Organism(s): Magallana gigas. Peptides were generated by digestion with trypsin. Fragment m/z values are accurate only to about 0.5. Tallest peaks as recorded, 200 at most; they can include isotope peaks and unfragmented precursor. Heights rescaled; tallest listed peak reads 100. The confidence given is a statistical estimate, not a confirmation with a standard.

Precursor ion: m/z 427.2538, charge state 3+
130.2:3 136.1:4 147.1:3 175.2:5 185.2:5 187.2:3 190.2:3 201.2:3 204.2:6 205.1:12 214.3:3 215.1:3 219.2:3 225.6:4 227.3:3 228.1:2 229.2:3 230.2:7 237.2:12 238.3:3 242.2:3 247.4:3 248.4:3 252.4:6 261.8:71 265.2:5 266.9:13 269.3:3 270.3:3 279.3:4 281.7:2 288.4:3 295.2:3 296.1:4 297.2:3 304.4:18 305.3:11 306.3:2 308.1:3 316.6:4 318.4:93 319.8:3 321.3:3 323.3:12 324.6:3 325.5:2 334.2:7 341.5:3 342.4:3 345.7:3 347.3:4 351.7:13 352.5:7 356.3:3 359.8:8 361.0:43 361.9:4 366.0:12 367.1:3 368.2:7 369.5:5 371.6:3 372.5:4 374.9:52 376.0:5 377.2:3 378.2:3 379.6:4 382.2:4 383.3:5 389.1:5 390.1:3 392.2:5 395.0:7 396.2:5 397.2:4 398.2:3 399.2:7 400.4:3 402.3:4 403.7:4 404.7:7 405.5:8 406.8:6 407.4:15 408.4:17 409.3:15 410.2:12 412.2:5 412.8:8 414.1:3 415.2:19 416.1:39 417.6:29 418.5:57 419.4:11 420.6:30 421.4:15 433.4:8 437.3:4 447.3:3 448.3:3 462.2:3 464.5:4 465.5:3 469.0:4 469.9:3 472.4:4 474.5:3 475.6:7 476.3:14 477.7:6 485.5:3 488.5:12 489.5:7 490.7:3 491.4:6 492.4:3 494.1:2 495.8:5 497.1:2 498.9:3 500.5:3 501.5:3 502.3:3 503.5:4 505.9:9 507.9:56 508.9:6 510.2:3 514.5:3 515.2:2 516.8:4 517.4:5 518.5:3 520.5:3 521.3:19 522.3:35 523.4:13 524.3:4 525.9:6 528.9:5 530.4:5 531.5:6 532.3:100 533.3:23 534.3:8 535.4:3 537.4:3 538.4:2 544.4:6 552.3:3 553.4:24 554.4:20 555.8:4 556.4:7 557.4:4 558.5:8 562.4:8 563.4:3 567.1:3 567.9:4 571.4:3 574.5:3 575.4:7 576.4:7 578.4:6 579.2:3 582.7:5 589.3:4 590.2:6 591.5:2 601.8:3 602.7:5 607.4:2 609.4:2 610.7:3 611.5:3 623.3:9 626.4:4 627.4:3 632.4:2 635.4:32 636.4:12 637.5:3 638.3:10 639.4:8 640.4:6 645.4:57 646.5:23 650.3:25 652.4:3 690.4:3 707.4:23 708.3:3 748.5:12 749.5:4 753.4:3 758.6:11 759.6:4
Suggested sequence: RLHDLIVQGTK
Conf.: 99%
Theoretical neutral mass: 1278.7408 Da | Order not shown by the fragments: G9-K11
Labelled peaks:
433.4 y4
532.3 y5
266.9 y5^2
645.4 y6
323.3 y6^2
758.6 y7
505.9 y9^2
562.4 y10^2
407.4 b3
522.3 b4
261.8 b4^2
635.4 b5
318.4 b5^2
748.5 b6
374.9 b6^2
488.5 b8^2
507.9 b9-18^2
558.5 b10-18^2
415.2 y4-18 or b7-18^2
523.4 b4 iso1
533.3 y5 iso1
636.4 b5 iso1
646.5 y6 iso1
749.5 b6 iso1
759.6 y7 iso1